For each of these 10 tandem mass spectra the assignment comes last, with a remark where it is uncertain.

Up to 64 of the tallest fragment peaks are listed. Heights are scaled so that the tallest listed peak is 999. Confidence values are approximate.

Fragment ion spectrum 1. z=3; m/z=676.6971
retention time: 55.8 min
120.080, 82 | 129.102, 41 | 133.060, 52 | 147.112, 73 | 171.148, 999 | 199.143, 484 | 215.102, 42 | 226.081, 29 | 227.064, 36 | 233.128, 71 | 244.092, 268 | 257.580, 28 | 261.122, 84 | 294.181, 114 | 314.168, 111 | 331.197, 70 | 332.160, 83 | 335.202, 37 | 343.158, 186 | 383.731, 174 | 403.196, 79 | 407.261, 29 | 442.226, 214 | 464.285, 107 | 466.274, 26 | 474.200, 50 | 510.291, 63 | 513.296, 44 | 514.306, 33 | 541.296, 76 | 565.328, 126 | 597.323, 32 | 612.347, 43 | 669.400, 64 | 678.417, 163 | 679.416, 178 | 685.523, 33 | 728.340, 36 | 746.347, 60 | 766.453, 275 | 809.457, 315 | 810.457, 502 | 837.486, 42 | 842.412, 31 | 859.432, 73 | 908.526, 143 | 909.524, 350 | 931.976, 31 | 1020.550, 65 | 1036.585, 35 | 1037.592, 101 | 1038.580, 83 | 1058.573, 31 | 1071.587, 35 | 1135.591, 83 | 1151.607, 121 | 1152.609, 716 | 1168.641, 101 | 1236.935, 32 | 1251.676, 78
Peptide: QVDAFQGIPYAAPPIGNLR via the M+1 peak
Assignment confidence: favoured
Alternative assignments: QDVAFQGIPYAAPPIGNLR via the M+1 peak - outside chance
The order of two neighbouring residues is in doubt.
Precursor neutral mass: 2027.069 Da (M+1 peak)
Labelled peaks (top candidate): 669.400 -> y6; 335.202 -> y6^2; 766.453 -> y7 +P; 383.731 -> y7^2; 837.486 -> y8 +A; 908.526 -> y9 +A; 1071.587 -> y10 +Y; 1168.641 -> y11 +P; 343.158 -> b3 +QVD; 746.347 -> b7; 859.432 -> b8 +I; 1151.607 -> y11-NH3; 728.340 -> b7-H2O; 842.412 -> b8-NH3; 120.080 -> F immonium; 909.524 -> y9 M+1; 1152.609 -> y11-NH3 M+1

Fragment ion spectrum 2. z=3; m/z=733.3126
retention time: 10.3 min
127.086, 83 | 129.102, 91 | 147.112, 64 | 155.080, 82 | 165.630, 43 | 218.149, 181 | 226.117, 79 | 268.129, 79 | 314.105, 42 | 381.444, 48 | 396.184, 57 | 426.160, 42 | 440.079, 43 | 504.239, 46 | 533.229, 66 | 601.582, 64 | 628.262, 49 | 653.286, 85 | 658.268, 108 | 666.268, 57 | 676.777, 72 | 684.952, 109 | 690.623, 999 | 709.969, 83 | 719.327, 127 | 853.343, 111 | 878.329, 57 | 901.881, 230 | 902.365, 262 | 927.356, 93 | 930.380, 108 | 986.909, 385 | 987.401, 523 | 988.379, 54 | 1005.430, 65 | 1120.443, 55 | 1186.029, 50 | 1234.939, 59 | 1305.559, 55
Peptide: AGPP(+15.99)GPP(+15.99)GDDGKDGNDGSAGNDAK
Assignment confidence: uncertain
Alternative assignments: none close
Precursor neutral mass: 2196.916 Da
Labelled peaks: 147.112 -> y1 +K; 218.149 -> y2 +A; 504.239 -> y5 +GND; 719.327 -> y8 +GSA; 1120.443 -> y12; 1305.559 -> y14 +GK; 653.286 -> y14^2; 853.343 -> y18^2; 930.380 -> y20^2 +GP; 986.909 -> y21^2 +P(+15.99); 658.268 -> y21^3; 690.623 -> y22^3 +P; 226.117 -> b3 +AGP; 396.184 -> b5 +P(+15.99)G; 129.102 -> y1-H2O; 987.401 -> y11-H2O; 127.086 -> internal GP-CO; 155.080 -> internal GP; 268.129 -> internal GPP(+15.99)

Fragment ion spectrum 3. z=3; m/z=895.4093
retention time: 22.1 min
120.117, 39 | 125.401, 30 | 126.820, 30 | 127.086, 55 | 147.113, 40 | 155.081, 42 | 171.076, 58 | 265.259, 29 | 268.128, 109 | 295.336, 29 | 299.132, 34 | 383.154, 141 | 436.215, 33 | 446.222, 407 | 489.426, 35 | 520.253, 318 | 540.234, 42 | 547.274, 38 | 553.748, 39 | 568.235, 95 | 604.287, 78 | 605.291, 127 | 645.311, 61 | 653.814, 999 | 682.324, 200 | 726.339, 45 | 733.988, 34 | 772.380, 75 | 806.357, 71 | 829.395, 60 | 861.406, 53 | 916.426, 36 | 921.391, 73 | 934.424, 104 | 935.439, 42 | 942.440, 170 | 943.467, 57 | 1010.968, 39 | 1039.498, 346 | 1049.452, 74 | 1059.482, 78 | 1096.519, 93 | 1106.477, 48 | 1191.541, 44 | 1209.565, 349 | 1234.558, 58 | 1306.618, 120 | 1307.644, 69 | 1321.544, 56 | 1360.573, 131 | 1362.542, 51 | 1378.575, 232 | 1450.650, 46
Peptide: GAP(+15.99)GPDGPP(+15.99)GVDGQSGPP(+15.99)GPP(+15.99)GPAGTP(+15.99)GEK
Assignment confidence: favoured
Alternative assignments: none close
Precursor neutral mass: 2683.206 Da
Labelled peaks: 147.113 -> y1 +K; 446.222 -> y4 +P(+15.99)GE; 547.274 -> y5 +T; 604.287 -> y6 +G; 772.380 -> y8 +PA; 829.395 -> y9 +G; 942.440 -> y10 +P(+15.99); 1039.498 -> y11 +P; 520.253 -> y11^2; 1096.519 -> y12 +G; 1209.565 -> y13 +P(+15.99); 605.291 -> y13^2; 1306.618 -> y14 +P; 653.814 -> y14^2; 682.324 -> y15^2 +G; 1450.650 -> y16 +S; 299.132 -> b4; 568.235 -> b7 +PDG; 934.424 -> b11; 1049.452 -> b12 +D; 1106.477 -> b13 +G; 1321.544 -> b15 +QS; 1378.575 -> b16 +G; 1191.541 -> y13-H2O; 645.311 -> y14-NH3^2; 916.426 -> b11-H2O; 1360.573 -> b16-H2O; 540.234 -> a7; 127.086 -> internal GP-CO; 155.081 -> internal GP; 171.076 -> internal P(+15.99)G; 268.128 -> internal P(+15.99)GP; 383.154 -> internal P(+15.99)GPD; 436.215 -> internal PP(+15.99)GPA

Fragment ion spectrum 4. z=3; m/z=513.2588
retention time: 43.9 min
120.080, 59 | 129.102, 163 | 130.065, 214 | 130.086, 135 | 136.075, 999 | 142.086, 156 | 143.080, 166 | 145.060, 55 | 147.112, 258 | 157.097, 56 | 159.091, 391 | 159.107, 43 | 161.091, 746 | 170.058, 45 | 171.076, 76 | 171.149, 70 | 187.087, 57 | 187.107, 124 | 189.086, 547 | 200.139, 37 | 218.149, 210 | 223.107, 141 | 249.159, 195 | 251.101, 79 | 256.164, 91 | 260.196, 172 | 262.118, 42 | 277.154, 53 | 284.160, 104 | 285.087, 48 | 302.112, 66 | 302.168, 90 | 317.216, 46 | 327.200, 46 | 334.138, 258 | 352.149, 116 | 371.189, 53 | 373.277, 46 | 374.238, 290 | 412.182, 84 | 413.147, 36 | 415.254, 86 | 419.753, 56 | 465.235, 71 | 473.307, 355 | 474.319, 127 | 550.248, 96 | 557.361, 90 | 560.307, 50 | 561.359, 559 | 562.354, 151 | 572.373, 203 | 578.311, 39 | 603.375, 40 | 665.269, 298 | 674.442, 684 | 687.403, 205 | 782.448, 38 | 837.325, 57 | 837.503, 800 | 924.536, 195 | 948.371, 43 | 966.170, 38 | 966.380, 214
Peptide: K(+58.01)SFEDWDVVGVAK
Assignment confidence: uncertain
Alternative assignments: none close
Precursor neutral mass: 1536.755 Da
Labelled peaks: 147.112 -> y1 +K; 218.149 -> y2 +A; 317.216 -> y3 +V; 374.238 -> y4 +G; 473.307 -> y5 +V; 572.373 -> y6 +V; 687.403 -> y7 +D; 550.248 -> b4; 665.269 -> b5 +D; 966.380 -> b7 +WD; 129.102 -> y1-H2O; 130.086 -> y1-NH3; 200.139 -> y2-H2O; 948.371 -> b7-H2O; 256.164 -> internal VVG; 327.200 -> internal VGVA; 371.189 -> internal DVVG; 120.080 -> F immonium; 159.091 -> W immonium

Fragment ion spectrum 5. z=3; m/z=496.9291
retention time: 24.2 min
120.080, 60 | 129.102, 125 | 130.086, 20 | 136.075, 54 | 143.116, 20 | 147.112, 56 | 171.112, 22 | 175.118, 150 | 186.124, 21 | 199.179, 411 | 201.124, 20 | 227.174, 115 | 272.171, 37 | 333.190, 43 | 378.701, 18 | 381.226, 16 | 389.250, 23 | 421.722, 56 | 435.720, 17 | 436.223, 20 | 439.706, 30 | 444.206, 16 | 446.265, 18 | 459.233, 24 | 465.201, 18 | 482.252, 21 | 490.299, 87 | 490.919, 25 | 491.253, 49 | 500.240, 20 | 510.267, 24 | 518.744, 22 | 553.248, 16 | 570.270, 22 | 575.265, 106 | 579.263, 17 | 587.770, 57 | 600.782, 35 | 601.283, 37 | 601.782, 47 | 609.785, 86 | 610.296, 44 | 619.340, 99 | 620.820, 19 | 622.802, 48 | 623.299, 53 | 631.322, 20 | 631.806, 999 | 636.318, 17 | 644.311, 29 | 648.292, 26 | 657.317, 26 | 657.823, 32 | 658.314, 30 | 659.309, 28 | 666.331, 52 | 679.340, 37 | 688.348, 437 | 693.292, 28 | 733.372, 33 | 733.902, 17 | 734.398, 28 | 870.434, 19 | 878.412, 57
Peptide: IILNEQHETTIR + a sodium ion in place of a proton (+21.982 Da) (site open)
Assignment confidence: probable
Alternative assignments: none close
Precursor neutral mass: 1487.765 Da
Labelled peaks: 175.118 -> y1 +R; 389.250 -> y3 +TI; 490.299 -> y4 +T; 619.340 -> y5 +E; 378.701 -> y6^2 +H; 575.265 -> y9^2 +NE(+21.98)Q; 631.806 -> y10^2 +L; 688.348 -> y11^2 +I; 459.233 -> y11^3; 227.174 -> b2 +II; 733.372 -> b6; 870.434 -> b7 +H; 435.720 -> b7^2; 500.240 -> b8^2 +E; 601.283 -> b10^2 +TT; 657.823 -> b11^2 +I; 186.124 -> y3-H2O^2; 622.802 -> y10-H2O^2; 623.299 -> y10-NH3^2; 679.340 -> y11-H2O^2; 199.179 -> a2; 490.919 -> precursor-H2O^3; 491.253 -> precursor-NH3^3; 601.782 -> b10^2 M+1

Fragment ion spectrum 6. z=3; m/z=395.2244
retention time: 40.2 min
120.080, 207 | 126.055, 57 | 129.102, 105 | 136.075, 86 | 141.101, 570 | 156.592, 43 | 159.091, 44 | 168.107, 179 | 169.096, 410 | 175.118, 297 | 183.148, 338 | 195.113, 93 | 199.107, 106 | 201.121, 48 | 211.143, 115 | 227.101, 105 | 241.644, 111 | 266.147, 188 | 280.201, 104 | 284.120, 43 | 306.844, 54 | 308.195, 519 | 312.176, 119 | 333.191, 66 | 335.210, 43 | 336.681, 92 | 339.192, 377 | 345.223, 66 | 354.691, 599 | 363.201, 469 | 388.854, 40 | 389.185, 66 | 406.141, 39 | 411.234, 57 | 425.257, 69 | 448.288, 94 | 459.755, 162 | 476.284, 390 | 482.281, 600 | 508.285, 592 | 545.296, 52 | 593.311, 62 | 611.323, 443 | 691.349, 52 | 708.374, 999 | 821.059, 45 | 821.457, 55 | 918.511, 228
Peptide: PAPPLPEGLHR
Assignment confidence: secure
Alternative assignments: none close
PTMs: none
Calculated monoisotopic mass: 1182.6509 Da
Precursor neutral mass: 1182.651 Da
Labelled peaks: 175.118 -> y1 +R; 312.176 -> y2 +H; 156.592 -> y2^2; 425.257 -> y3 +L; 482.281 -> y4 +G; 241.644 -> y4^2; 611.323 -> y5 +E; 708.374 -> y6 +P; 354.691 -> y6^2; 821.457 -> y7 +L; 411.234 -> y7^2; 918.511 -> y8 +P; 459.755 -> y8^2; 306.844 -> y8^3; 508.285 -> y9^2 +P; 339.192 -> y9^3; 169.096 -> b2 +PA; 266.147 -> b3 +P; 363.201 -> b4 +P; 476.284 -> b5 +L; 593.311 -> y5-H2O; 691.349 -> y6-NH3; 141.101 -> a2; 448.288 -> a5; 183.148 -> internal PL-CO; 195.113 -> internal PP; 199.107 -> internal PE-CO; 211.143 -> internal PL; 227.101 -> internal PE; 284.120 -> internal PEG; 308.195 -> internal PPL

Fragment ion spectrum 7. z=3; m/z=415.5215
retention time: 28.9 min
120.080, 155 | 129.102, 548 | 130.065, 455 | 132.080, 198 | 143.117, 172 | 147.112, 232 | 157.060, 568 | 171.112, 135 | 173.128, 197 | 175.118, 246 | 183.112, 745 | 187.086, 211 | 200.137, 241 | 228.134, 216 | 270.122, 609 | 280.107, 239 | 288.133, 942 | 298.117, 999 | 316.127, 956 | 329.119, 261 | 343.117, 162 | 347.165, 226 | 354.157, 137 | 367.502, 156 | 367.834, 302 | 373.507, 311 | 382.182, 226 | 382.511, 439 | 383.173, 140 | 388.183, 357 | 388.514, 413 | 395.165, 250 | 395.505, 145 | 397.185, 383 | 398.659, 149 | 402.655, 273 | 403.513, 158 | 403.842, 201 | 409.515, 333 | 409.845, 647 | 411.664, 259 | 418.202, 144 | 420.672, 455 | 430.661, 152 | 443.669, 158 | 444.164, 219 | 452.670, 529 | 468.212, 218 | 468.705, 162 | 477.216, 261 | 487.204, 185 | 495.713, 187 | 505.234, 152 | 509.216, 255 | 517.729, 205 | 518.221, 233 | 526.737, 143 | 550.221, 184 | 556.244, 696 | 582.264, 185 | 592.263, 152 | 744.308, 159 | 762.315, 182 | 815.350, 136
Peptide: no reliable match
Precursor neutral mass: 1243.543 Da

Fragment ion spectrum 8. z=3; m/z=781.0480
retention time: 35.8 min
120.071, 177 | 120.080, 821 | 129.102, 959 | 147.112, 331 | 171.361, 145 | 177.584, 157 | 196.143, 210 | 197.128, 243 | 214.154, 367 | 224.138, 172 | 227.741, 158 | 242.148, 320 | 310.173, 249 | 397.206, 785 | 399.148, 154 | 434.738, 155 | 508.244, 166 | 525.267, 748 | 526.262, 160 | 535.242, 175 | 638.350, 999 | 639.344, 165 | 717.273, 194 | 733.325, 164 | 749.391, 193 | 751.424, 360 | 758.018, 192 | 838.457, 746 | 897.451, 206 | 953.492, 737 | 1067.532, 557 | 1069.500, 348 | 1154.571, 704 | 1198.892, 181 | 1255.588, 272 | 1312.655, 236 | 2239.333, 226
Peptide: QLKPNGEFN(+0.98)GTSNDSIIQSYK
Assignment confidence: uncertain
Alternative assignments: QLKPN(+0.98)GEFNGTSNDSIIQSYK - uncertain
Precursor neutral mass: 2340.122 Da
Labelled peaks (top candidate): 147.112 -> y1 +K; 310.173 -> y2 +Y; 397.206 -> y3 +S; 525.267 -> y4 +Q; 751.424 -> y6 +II; 838.457 -> y7 +S; 953.492 -> y8 +D; 1067.532 -> y9 +N; 1154.571 -> y10 +S; 1255.588 -> y11 +T; 1312.655 -> y12 +G; 242.148 -> b2 +QL; 638.350 -> b6; 129.102 -> y1-H2O; 508.244 -> y4-NH3; 224.138 -> b2-H2O; 749.391 -> b7-H2O; 897.451 -> b8-NH3; 1069.500 -> b10-NH3; 535.242 -> b10-NH3^2; 214.154 -> a2; 120.080 -> F immonium

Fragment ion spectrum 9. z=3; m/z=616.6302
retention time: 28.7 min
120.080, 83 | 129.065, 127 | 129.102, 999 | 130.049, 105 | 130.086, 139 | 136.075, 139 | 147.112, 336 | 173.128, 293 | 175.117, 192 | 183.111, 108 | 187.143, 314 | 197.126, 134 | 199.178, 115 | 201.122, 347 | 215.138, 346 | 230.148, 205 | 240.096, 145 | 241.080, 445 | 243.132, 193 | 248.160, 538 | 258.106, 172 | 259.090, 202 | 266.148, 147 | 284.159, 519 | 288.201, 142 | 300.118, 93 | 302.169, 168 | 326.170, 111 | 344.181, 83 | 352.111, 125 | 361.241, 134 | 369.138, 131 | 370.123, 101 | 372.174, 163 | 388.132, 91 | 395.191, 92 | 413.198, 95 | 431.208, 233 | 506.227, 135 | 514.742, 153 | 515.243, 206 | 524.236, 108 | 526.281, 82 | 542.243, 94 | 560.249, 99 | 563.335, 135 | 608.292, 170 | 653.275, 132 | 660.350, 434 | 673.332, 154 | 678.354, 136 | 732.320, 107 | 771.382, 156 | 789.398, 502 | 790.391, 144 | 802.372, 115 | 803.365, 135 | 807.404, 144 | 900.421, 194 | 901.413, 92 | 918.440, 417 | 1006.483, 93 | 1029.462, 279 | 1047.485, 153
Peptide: none found
Precursor neutral mass: 1846.869 Da

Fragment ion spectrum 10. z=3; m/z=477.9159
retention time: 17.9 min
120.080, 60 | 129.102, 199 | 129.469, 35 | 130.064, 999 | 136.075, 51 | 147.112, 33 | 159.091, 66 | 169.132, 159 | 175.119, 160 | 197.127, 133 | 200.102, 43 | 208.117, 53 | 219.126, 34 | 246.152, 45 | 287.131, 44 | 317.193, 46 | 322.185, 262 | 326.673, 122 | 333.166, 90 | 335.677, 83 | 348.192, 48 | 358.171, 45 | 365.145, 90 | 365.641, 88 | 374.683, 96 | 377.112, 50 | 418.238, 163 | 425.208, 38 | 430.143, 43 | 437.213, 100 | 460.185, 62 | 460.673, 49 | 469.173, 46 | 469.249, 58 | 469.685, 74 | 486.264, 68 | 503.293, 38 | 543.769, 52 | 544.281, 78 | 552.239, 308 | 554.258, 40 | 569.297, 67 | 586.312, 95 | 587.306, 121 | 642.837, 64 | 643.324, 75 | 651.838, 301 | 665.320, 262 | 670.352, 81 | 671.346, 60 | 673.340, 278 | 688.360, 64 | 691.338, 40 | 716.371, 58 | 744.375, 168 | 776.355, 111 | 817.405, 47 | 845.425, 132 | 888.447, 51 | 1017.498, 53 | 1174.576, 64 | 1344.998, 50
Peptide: KSAQATTAS(-18.01)WTAAR
Assignment confidence: favoured
Alternative assignments: KSAQATTASWT(-18.01)AAR - outside chance
The peaks do not settle the modification site.
Precursor neutral mass: 1430.726 Da
Labelled peaks (top candidate): 175.119 -> y1 +R; 246.152 -> y2 +A; 317.193 -> y3 +A; 418.238 -> y4 +T; 673.340 -> y6 +S(-18.01)W; 744.375 -> y7 +A; 845.425 -> y8 +T; 1017.498 -> y10 +AT; 208.117 -> b4^2; 486.264 -> b5 +A; 587.306 -> b6 +T; 688.360 -> b7 +T; 586.312 -> y5-H2O; 643.324 -> y13-H2O^2; 569.297 -> b6-H2O; 670.352 -> b7-H2O; 335.677 -> b7-H2O^2; 716.371 -> precursor^2; 358.171 -> internal SAQA; 159.091 -> W immonium

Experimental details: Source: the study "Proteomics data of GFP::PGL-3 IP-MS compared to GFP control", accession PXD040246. The sample comes from Caenorhabditis elegans. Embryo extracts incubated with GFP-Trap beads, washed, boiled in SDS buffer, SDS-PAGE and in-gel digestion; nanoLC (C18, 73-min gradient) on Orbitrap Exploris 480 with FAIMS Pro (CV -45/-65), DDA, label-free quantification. Sample details: material: embryos; treatment: heat stress (26 °C); extract: GFP-Trap immunoprecipitation. enzyme=trypsin. How were the spectra acquired? On Orbitrap Exploris 480, using HCD.